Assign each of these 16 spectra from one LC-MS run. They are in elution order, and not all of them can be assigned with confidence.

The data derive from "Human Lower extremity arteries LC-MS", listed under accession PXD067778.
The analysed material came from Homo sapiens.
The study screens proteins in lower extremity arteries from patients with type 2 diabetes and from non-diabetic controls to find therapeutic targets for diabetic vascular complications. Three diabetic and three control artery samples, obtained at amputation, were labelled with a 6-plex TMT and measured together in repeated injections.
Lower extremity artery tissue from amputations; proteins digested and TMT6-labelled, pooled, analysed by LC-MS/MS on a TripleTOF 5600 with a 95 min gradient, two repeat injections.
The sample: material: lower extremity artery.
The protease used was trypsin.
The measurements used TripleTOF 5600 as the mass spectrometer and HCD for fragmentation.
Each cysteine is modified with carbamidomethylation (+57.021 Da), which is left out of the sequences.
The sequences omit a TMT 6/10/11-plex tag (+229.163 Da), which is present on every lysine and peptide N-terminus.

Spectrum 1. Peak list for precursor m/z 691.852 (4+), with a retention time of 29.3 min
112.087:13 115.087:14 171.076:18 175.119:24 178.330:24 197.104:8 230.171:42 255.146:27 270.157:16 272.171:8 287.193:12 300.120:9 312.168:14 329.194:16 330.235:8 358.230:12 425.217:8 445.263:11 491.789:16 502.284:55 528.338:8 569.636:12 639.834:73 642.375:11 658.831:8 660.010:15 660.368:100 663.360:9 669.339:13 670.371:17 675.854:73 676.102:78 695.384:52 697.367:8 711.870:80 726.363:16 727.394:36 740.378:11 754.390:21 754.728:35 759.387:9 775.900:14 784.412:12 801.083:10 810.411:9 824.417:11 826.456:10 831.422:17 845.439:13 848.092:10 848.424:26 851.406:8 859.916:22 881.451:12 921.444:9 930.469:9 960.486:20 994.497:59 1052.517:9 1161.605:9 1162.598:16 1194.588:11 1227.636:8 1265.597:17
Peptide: GASGPAGVRGPNGDAGRP(ox)GEP(ox)GLM(ox)GPR
How sure: likely, 70%
Neutral mass: 2763.379 Da
Fragment ions:
| m/z | ion |
|---|---|
| 711.870 | b14^2+ |
| 676.102 | parent-CH4SO^4+ isotope |
| 675.854 | parent-CH4SO^4+ |
| 994.497 | b20-H2O^2+ |
| 502.284 | b4 |
| 695.384 | y7-CH4SO |
| 230.171 | whole tag |
| 727.394 | b7 |
| 255.146 | y2-NH3 |
| 175.119 | y1 |
| 670.371 | b6 |
| 329.194 | y3 |
| 491.789 | b9^2+ |
| 312.168 | y3-NH3 |
| 775.900 | b16^2+ |
| 669.339 | b20^3+ |
| 112.087 | imm. R-NH3 |
| 845.439 | b17-NH3^2+ |
| 287.193 | b1 |
| 358.230 | b2 |
| 569.636 | b17^3+ |
| 881.451 | y9-CH4SO |
| 642.375 | a6 |
| 445.263 | b3 |
| 826.456 | b8 |
| 300.120 | int. P(ox)GE |
| 759.387 | y7 |
| 930.469 | b19-NH3^2+ |
| 330.235 | a2 |
| 272.171 | y2 |

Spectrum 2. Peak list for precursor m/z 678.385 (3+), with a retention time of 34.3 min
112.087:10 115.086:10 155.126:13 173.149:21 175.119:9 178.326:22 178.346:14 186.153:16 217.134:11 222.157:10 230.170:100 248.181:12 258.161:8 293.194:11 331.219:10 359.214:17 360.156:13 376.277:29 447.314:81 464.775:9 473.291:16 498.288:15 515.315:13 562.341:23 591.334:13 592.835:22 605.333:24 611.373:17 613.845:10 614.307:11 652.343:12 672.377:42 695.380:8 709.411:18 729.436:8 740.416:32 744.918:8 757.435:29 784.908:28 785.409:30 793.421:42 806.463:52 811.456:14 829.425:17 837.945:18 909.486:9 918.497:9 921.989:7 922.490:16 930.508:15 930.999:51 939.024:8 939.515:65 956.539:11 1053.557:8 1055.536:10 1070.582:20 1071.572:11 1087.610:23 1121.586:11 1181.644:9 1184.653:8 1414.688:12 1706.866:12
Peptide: ERIEAQNRPFDAK selected as M+1
How sure: confident, 99%
Calculated monoisotopic mass: 2031.1267 Da | Neutral mass: 2032.133 Da (M+1 peak)
Fragment ions:
| m/z | ion |
|---|---|
| 230.170 | whole tag |
| 447.314 | y2 |
| 939.515 | b6-NH3 |
| 806.463 | y5 |
| 672.377 | parent-NH3^3+ |
| 793.421 | b11^2+ |
| 740.416 | b4-NH3 |
| 785.409 | b11-NH3^2+ isotope |
| 376.277 | y1 |
| 784.908 | b11-NH3^2+ |
| 605.333 | b8-NH3^2+ |
| 562.341 | y3 |
| 1070.582 | b7 |
| 709.411 | y4 |
| 611.373 | b3-NH3 |
| 359.214 | b1 |
| 498.288 | b2-NH3 |
| 811.456 | b5-NH3 |
| 515.315 | b2 |
| 360.156 | int. PFD |
| 956.539 | b6 |
| 112.087 | imm. R-NH3 |
| 331.219 | a1 |
| 613.845 | b8^2+ |
| 258.161 | b2^2+ |
| 1053.557 | b7-NH3 |

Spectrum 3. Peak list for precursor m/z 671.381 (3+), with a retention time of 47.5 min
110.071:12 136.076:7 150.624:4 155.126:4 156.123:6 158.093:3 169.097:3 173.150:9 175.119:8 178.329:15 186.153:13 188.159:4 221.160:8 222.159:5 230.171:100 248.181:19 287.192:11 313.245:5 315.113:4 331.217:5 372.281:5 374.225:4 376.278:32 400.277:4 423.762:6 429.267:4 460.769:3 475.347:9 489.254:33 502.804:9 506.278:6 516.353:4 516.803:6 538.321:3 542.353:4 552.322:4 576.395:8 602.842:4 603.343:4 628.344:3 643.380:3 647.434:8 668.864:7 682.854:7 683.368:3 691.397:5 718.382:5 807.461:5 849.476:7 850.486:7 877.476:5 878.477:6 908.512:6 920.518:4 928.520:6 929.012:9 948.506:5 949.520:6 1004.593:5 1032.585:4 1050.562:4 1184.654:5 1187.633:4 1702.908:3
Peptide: GSDKWATCATVK selected as M+1
How sure: confident, 99%
Calculated monoisotopic mass: 2010.1177 Da | Neutral mass: 2011.121 Da (M+1 peak)
Fragment ions:
| m/z | ion |
|---|---|
| 230.171 | whole tag |
| 489.254 | b3 |
| 376.278 | y1 |
| 287.192 | b1 |
| 475.347 | y2 |
| 576.395 | y3 |
| 647.434 | y4 |
| 682.854 | b8^2+ |
| 423.762 | b4^2+ |
| 516.803 | b5^2+ |
| 908.512 | y6 |
| 718.382 | b9^2+ |
| 807.461 | y5 |
| 1004.593 | a5 |
| 1032.585 | b5 |
| 374.225 | b2 |
| 603.343 | b7^2+ isotope |
| 552.322 | b6^2+ |
| 602.842 | b7^2+ |
| 1187.633 | b7-NH3 |

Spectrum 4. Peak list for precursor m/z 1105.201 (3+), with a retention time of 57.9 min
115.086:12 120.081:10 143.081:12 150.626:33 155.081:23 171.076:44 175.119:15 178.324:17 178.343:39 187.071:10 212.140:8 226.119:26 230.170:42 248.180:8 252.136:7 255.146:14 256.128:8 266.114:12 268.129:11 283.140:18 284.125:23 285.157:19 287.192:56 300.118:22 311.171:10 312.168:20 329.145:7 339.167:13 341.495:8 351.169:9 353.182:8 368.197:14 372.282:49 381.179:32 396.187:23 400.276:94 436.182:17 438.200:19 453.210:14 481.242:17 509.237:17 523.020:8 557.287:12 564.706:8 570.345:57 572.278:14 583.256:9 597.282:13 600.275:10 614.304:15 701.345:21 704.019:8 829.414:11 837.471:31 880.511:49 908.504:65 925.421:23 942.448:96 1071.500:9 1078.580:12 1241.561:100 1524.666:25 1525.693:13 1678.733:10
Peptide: GLP(ox)GPP(ox)GAP(ox)GPQGFQGPPGEP(ox)GEP(ox)GASGPMGPR
How sure: likely, 70%
Neutral mass: 3312.581 Da
Fragment ions:
| m/z | ion |
|---|---|
| 1241.561 | y13 |
| 942.448 | y10 |
| 400.276 | b2 |
| 908.504 | b8 |
| 570.345 | b4 |
| 287.192 | b1 |
| 372.282 | a2 |
| 880.511 | a8 |
| 171.076 | int. P(ox)G |
| 230.170 | whole tag |
| 381.179 | int. P(ox)GPP(ox) |
| 837.471 | b7 |
| 226.119 | int. PQ |
| 1524.666 | y16 |
| 155.081 | int. GP |
| 284.125 | int. PGE |
| 396.187 | int. P(ox)GPQ |
| 925.421 | y10-NH3 |
| 300.118 | int. GEP(ox) |
| 701.345 | y7 |
| 312.168 | y3-NH3 |
| 438.200 | int. P(ox)GPP(ox)G |
| 283.140 | int. GPQ |
| 509.237 | int. P(ox)GPP(ox)GA |
| 175.119 | y1 |
| 614.304 | y6 |
| 453.210 | int. P(ox)GPQG |
| 255.146 | y2-NH3 |
| 339.167 | int. PP(ox)GA |
| 597.282 | y6-NH3 |
| 266.114 | int. PGE-H2O |
| 557.287 | y5 |
| 1078.580 | b10 |
| 143.081 | int. P(ox)G-CO |
| 268.129 | int. P(ox)GP |
| 829.414 | y9 |
| 1678.733 | y18 |
| 120.081 | imm. F |
| 187.071 | int. GE |
| 600.275 | int. P(ox)GPQGF |
| 1071.500 | y11 |
| 351.169 | y7^2+ |
| 329.145 | int. P(ox)GAS |
| 252.136 | int. GPP |

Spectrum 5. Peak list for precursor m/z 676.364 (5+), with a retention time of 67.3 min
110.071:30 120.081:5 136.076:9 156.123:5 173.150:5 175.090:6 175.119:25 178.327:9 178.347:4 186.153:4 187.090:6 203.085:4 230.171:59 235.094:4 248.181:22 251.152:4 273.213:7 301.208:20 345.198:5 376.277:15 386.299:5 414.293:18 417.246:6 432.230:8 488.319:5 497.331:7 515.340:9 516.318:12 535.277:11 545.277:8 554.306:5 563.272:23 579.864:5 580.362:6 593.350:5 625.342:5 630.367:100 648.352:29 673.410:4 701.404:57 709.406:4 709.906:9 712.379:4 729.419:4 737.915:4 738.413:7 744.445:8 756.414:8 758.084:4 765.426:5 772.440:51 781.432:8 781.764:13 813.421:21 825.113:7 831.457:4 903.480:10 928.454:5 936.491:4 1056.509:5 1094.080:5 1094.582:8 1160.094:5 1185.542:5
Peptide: AITDAAMMAEELKKEQDTSAHLER selected as M+2
How sure: confident, 99%
Calculated monoisotopic mass: 3374.7783 Da | Neutral mass: 3376.784 Da (M+2 peak)
Fragment ions:
| m/z | ion |
|---|---|
| 630.367 | b4 |
| 230.171 | whole tag |
| 701.404 | b5 |
| 772.440 | b6 |
| 110.071 | imm. H |
| 175.119 | y1 |
| 813.421 | y7 |
| 301.208 | b1 |
| 414.293 | b2 |
| 781.764 | y16^3+ isotope |
| 903.480 | b7 |
| 515.340 | b3 |
| 781.432 | y16^3+ |
| 744.445 | a6 |
| 273.213 | a1 |
| 497.331 | b3-H2O |
| 825.113 | y17^3+ |
| 417.246 | y3 |
| 175.090 | int. AM-CO |
| 1056.509 | y9 |
| 928.454 | y8 |
| 1185.542 | y10 |
| 386.299 | a2 |
| 625.342 | y5 |
| 554.306 | y4 |
| 712.379 | y6 |
| 203.085 | int. AM |
| 673.410 | a5 |
| 251.152 | int. HL |

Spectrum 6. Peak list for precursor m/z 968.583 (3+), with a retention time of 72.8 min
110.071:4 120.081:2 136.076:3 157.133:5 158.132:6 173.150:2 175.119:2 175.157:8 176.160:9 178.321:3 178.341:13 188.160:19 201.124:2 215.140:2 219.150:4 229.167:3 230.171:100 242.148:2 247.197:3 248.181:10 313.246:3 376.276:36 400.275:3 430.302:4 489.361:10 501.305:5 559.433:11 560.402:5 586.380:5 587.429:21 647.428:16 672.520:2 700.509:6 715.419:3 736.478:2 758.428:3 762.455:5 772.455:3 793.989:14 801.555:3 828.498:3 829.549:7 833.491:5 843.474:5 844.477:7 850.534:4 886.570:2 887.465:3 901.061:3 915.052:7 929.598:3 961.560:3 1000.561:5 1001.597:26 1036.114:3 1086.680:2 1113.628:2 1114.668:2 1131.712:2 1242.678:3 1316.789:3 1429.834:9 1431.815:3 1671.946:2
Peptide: KLEGDLKDLELQADSAIK selected as M+1
How sure: confident, 98%
Calculated monoisotopic mass: 2901.7198 Da | Neutral mass: 2902.727 Da (M+1 peak)
Fragment ions:
| m/z | ion |
|---|---|
| 230.171 | whole tag |
| 376.276 | y1 |
| 1001.597 | b5 |
| 587.429 | b1 |
| 647.428 | y4 |
| 793.989 | b8^2+ |
| 559.433 | a1 |
| 489.361 | y2 |
| 829.549 | b3 |
| 915.052 | b10^2+ |
| 700.509 | b2 |
| 560.402 | y3 |
| 762.455 | y5 |
| 1000.561 | y14-NH3^2+ |
| 833.491 | y6 |
| 501.305 | b5^2+ |
| 850.534 | b9^2+ |
| 1431.815 | y11 |
| 801.555 | a3 |
| 961.560 | y7 |
| 715.419 | int. KDLE |
| 672.520 | a2 |
| 1114.668 | b6 |
| 886.570 | b4 |
| 736.478 | b7^2+ |
| 242.148 | int. LQ |

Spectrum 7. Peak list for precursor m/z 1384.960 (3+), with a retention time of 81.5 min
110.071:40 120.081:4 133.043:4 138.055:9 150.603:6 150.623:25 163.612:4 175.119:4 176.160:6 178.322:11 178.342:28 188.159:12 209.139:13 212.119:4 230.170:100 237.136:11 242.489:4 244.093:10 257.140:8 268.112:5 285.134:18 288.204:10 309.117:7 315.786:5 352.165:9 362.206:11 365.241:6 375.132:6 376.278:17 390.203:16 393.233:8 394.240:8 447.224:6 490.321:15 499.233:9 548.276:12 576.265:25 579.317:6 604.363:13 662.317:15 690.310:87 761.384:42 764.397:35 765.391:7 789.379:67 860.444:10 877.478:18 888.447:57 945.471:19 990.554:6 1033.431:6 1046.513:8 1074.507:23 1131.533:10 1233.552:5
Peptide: CGENVVGEGTGCTAMDQVFHVDCFTCIICNNK selected as M+2
How sure: likely, 65%
Close rivals: CGENVVGEGTGCTAMDQ(deam)VFHVDCFTCIICNNK selected as M+1 (unlikely, 25%)
Neutral mass: 4151.858 Da (M+2 peak)
Fragment ions (top candidate):
| m/z | ion |
|---|---|
| 230.170 | whole tag |
| 690.310 | b4 |
| 789.379 | b5 |
| 888.447 | b6 |
| 761.384 | a5 |
| 110.071 | imm. H |
| 764.397 | y4 |
| 576.265 | b3 |
| 1074.507 | b8 |
| 945.471 | b7 |
| 285.134 | int. FH |
| 877.478 | y5 |
| 376.278 | y1 |
| 390.203 | b1 |
| 490.321 | y2 |
| 662.317 | a4 |
| 604.363 | y3 |
| 209.139 | int. HV-CO |
| 548.276 | a3 |
| 362.206 | a1 |
| 237.136 | int. HV |
| 860.444 | y5-NH3 |
| 244.093 | int. EN |
| 1131.533 | b9 |
| 352.165 | int. HVD |
| 499.233 | int. FHVD |
| 257.140 | int. FH-CO |
| 1046.513 | a8 |
| 990.554 | y6 |
| 375.132 | int. MDQ |
| 447.224 | b2 |
| 133.043 | imm. C(cam) |
| 120.081 | imm. F |

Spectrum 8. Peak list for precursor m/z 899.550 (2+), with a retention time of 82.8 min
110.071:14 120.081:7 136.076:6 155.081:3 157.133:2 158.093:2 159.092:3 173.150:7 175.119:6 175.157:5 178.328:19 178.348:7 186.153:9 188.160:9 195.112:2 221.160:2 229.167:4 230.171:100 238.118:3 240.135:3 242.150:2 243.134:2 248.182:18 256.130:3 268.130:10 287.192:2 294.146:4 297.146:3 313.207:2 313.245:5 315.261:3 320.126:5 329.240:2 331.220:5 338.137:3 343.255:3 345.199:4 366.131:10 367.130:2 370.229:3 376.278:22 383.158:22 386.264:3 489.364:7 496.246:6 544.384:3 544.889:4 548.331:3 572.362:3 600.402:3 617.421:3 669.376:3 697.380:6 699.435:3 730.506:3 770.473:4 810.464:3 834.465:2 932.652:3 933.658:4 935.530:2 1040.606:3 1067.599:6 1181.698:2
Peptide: VLGNM(ox)VHAIQIK selected as M+1
How sure: possible, 60%
Neutral mass: 1797.085 Da (M+1 peak)
Fragment ions:
| m/z | ion |
|---|---|
| 230.171 | whole tag |
| 376.278 | y1 |
| 110.071 | imm. H |
| 489.364 | y2 |
| 1067.599 | b8 |
| 617.421 | y3 |
| 730.506 | y4 |
| 329.240 | b1 |

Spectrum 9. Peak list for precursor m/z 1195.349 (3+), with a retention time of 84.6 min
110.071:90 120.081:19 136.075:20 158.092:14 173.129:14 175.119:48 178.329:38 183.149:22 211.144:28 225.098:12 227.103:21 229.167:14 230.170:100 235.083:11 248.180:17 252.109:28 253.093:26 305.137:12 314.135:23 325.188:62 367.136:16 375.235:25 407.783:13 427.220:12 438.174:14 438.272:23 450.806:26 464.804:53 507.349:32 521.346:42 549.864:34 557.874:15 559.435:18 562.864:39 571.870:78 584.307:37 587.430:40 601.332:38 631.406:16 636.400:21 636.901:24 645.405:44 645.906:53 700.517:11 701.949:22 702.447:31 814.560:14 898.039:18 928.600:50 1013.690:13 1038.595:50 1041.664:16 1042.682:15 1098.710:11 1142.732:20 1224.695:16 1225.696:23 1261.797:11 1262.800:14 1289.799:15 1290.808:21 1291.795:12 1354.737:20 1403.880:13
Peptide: KLNNLTFLYLDHNALESVPLNLPESLR selected as M+2
How sure: confident, 98%
Calculated monoisotopic mass: 3581.0023 Da | Neutral mass: 3583.025 Da (M+2 peak)
Fragment ions:
| m/z | ion |
|---|---|
| 230.170 | whole tag |
| 110.071 | imm. H |
| 571.870 | b6^2+ |
| 325.188 | int. PLN |
| 464.804 | b4^2+ |
| 645.906 | b7^2+ isotope |
| 1038.595 | y9 |
| 928.600 | b4 |
| 175.119 | y1 |
| 645.405 | b7^2+ |
| 521.346 | b5^2+ |
| 587.430 | b1 |
| 562.864 | b6-H2O^2+ |
| 601.332 | y5 |
| 584.307 | y5-NH3 |
| 702.447 | b8^2+ isotope |
| 252.109 | int. HN |
| 211.144 | int. PL |
| 253.093 | int. DH |
| 375.235 | y3 |
| 636.901 | b7-H2O^2+ isotope |
| 314.135 | int. PES |
| 1225.696 | y11 isotope |
| 438.272 | int. PLNL |
| 183.149 | int. PL-CO |
| 701.949 | b8^2+ |
| 227.103 | int. PE |
| 636.400 | b7-H2O^2+ |
| 1290.808 | b7 isotope |
| 136.075 | imm. Y |
| 1142.732 | b6 |
| 120.081 | imm. F |
| 559.435 | a1 |
| 1224.695 | y11 |
| 367.136 | int. DHN |
| 1289.799 | b7 |
| 438.174 | int. DHNA |
| 158.092 | y1-NH3 |
| 814.560 | b3 |
| 407.783 | b3^2+ |
| 225.098 | int. DH-CO |
| 427.220 | int. LPES |
| 700.517 | b2 |

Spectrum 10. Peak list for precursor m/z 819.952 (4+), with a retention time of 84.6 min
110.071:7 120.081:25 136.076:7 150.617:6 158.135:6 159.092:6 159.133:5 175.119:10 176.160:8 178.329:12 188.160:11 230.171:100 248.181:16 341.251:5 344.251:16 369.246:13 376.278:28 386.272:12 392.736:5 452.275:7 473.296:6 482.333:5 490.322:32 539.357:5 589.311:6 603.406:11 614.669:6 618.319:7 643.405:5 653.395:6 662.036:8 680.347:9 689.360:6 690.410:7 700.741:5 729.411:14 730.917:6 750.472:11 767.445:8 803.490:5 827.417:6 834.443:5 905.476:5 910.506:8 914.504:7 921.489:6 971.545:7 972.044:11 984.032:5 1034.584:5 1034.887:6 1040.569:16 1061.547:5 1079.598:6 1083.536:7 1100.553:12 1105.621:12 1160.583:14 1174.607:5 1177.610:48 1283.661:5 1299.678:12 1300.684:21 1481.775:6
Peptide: RIGNNFMDGLKDGIILCEFINK + a sodium ion in place of a proton (+21.982 Da) (site open)
How sure: possible, 40%
Neutral mass: 3275.779 Da
Fragment ions:
| m/z | ion |
|---|---|
| 230.171 | whole tag |
| 1177.610 | b8 |
| 490.322 | y2 |
| 376.278 | y1 |
| 120.081 | imm. F |
| 729.411 | y10^2+ |
| 1160.583 | b8-NH3 |
| 386.272 | b1 |
| 603.406 | y3 |
| 750.472 | y4 |
| 910.506 | b12^2+ |
| 767.445 | b5-NH3 |
| 914.504 | b6-NH3 |
| 473.296 | y2-NH3 |
| 589.311 | b8^2+ |
| 653.395 | b4-NH3 |
| 700.741 | y14^3+ |
| 1174.607 | y7 |
| 1061.547 | y6 |
| 482.333 | b2-NH3 |
| 539.357 | b3-NH3 |
| 392.736 | b5^2+ |
| 643.405 | int. DGLK |

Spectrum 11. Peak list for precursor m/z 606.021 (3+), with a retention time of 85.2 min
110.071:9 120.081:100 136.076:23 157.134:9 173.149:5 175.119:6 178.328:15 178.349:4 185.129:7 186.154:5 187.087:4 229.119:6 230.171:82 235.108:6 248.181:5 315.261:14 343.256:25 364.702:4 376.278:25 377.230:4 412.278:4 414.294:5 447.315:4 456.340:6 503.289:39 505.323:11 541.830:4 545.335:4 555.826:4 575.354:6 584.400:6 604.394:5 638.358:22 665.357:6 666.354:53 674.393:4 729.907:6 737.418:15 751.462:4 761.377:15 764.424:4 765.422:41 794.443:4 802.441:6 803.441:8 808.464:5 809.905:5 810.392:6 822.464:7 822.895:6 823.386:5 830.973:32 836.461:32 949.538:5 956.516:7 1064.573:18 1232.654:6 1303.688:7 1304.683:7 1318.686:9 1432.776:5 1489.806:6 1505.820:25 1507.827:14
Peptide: IIQYIVEMQAK + a sodium ion in place of a proton (+21.982 Da) (site open)
How sure: possible, 40%
Neutral mass: 1815.041 Da
Fragment ions:
| m/z | ion |
|---|---|
| 230.171 | whole tag |
| 343.256 | b1 |
| 376.278 | y1 |
| 136.076 | imm. Y |
| 315.261 | a1 |
| 956.516 | y6 |
| 584.400 | b3 |
| 456.340 | b2 |
| 1232.654 | y8 |
| 447.315 | y2 |

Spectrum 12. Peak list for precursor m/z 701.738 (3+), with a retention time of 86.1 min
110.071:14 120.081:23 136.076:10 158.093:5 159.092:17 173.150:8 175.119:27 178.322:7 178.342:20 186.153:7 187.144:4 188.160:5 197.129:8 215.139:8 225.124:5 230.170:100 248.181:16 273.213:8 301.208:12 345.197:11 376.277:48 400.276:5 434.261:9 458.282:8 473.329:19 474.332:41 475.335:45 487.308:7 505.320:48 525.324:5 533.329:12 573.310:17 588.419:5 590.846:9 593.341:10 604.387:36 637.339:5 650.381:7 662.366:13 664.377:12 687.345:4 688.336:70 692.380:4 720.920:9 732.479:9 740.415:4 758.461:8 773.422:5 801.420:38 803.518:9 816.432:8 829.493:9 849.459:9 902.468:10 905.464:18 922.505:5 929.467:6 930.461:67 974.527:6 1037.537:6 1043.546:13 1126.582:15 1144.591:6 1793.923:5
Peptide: AVYEKMFLWMVAR selected as M+1
How sure: likely, 70%
Neutral mass: 2102.192 Da (M+1 peak)
Fragment ions:
| m/z | ion |
|---|---|
| 230.170 | whole tag |
| 175.119 | y1 |
| 120.081 | imm. F |
| 905.464 | y7-NH3 |
| 159.092 | imm. W |
| 664.377 | b7^2+ |
| 301.208 | b1 |
| 136.076 | imm. Y |
| 720.920 | b8^2+ |
| 590.846 | b6^2+ |
| 273.213 | a1 |
| 158.093 | y1-NH3 |
| 400.276 | b2 |
| 922.505 | y7 |
| 525.324 | b5^2+ |
| 692.380 | b4 |

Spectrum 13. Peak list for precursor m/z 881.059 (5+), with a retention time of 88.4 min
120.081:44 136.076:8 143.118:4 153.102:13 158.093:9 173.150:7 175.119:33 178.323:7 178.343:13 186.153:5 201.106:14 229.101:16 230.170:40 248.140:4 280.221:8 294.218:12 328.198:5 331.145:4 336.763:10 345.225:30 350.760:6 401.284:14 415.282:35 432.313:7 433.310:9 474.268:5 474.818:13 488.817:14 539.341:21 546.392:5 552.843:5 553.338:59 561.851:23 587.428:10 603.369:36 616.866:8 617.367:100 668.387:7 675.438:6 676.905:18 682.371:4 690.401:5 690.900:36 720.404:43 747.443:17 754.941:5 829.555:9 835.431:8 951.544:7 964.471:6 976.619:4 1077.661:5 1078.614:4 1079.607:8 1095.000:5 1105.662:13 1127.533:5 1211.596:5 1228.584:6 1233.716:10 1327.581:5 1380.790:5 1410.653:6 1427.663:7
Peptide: KIEFEQFLPMMQAISNNKDQATYEDFVEGLR and a sodium ion in place of a proton (+21.982 Da), position not fixed by the fragments
How sure: probable, 90%
Neutral mass: 4400.259 Da
Fragment ions:
| m/z | ion |
|---|---|
| 617.367 | b6^2+ |
| 553.338 | b5^2+ |
| 120.081 | imm. F |
| 720.404 | y6 |
| 230.170 | whole tag |
| 690.900 | b7^2+ |
| 415.282 | b3^2+ |
| 175.119 | y1 |
| 345.225 | y3 |
| 747.443 | b8^2+ |
| 229.101 | int. PM |
| 488.817 | b4^2+ |
| 201.106 | int. PM-CO |
| 1105.662 | b5 |
| 294.218 | b1^2+ |
| 1233.716 | b6 |
| 587.428 | b1 |
| 829.555 | b3 |
| 158.093 | y1-NH3 |
| 835.431 | y7 |
| 136.076 | imm. Y |
| 964.471 | y8 |
| 1410.653 | y12-NH3 |
| 350.760 | b2^2+ |
| 1228.584 | y10 |
| 1380.790 | b7 |
| 328.198 | y3-NH3 |
| 1127.533 | y9 |
| 474.268 | y4 |
| 976.619 | b4 |
| 331.145 | int. MQA |

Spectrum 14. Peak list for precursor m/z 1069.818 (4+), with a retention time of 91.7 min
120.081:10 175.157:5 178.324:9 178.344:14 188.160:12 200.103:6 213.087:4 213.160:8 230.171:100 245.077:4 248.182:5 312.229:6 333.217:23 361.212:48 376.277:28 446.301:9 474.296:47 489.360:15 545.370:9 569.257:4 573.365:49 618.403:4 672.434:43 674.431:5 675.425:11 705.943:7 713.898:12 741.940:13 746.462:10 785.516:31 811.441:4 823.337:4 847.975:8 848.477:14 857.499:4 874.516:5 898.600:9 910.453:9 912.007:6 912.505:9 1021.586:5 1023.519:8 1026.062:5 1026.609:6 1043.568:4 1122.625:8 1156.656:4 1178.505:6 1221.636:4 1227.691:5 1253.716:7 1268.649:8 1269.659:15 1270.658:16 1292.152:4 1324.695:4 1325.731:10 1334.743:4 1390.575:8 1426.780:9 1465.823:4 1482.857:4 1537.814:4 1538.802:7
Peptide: none found
Neutral mass: 4275.243 Da

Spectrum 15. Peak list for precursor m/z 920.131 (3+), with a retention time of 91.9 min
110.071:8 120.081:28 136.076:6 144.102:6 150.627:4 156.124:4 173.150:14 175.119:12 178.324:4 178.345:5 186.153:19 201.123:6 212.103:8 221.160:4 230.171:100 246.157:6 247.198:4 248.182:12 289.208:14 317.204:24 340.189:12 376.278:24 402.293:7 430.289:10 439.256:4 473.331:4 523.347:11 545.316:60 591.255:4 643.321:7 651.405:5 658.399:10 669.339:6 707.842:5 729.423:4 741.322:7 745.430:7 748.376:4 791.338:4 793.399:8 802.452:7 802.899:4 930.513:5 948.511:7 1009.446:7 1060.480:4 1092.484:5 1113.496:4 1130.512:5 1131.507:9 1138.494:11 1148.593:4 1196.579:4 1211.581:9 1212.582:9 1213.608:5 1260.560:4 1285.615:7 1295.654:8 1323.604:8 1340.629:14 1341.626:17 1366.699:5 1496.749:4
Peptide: SLDLSGQAFDEAFAEFQQFK and a sodium ion in place of a proton (+21.982 Da), position not fixed by the fragments
How sure: probable, 90%
Neutral mass: 2757.371 Da
Fragment ions:
| m/z | ion |
|---|---|
| 230.171 | whole tag |
| 545.316 | b3 |
| 120.081 | imm. F |
| 376.278 | y1 |
| 317.204 | b1 |
| 289.208 | a1 |
| 523.347 | y2 |
| 430.289 | b2 |
| 658.399 | b4 |
| 1212.582 | y19-H2O^2+ |
| 1295.654 | y8 |
| 745.430 | b5 |
| 402.293 | a2 |
| 802.452 | b6 |
| 651.405 | y3 |
| 930.513 | b7 |
| 1366.699 | y9 |
| 748.376 | y10^2+ |

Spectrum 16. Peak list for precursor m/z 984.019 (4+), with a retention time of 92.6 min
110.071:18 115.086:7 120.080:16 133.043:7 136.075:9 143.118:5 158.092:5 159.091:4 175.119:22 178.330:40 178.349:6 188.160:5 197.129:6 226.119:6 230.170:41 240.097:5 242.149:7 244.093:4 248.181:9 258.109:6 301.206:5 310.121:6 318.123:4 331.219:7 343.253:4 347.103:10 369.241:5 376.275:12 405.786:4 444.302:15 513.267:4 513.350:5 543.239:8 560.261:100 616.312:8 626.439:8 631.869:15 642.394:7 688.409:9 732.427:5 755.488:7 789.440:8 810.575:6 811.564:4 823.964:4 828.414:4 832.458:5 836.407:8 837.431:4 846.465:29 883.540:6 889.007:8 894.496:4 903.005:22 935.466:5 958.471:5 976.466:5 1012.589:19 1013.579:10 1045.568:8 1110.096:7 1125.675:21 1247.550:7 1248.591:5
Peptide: TLPTLQELHLSDNLLGDAGLQLLCEGLLDPQCR selected as M+1
How sure: probable, 95%
Calculated monoisotopic mass: 3931.0386 Da | Neutral mass: 3932.047 Da (M+1 peak)
Fragment ions:
| m/z | ion |
|---|---|
| 560.261 | y4 |
| 230.170 | whole tag |
| 846.465 | b13^2+ |
| 903.005 | b14^2+ |
| 175.119 | y1 |
| 1125.675 | b8 |
| 1012.589 | b7 |
| 110.071 | imm. H |
| 631.869 | b9^2+ |
| 444.302 | b2 |
| 347.103 | int. CEG |
| 688.409 | b10^2+ |
| 1045.568 | b17^2+ |
| 543.239 | y4-NH3 |
| 789.440 | b12^2+ |
| 1247.550 | y10 |
| 242.149 | int. LQ |
| 331.219 | b1 |
| 642.394 | b4 |
| 133.043 | imm. C(cam) |
| 755.488 | b5 |
| 883.540 | b6 |
| 226.119 | int. PQ |
| 258.109 | int. QE |
| 158.092 | y1-NH3 |
| 958.471 | y8 |
| 240.097 | int. QE-H2O |
| 244.093 | int. GDA |
| 894.496 | b14-NH3^2+ |
| 318.123 | y2-NH3 |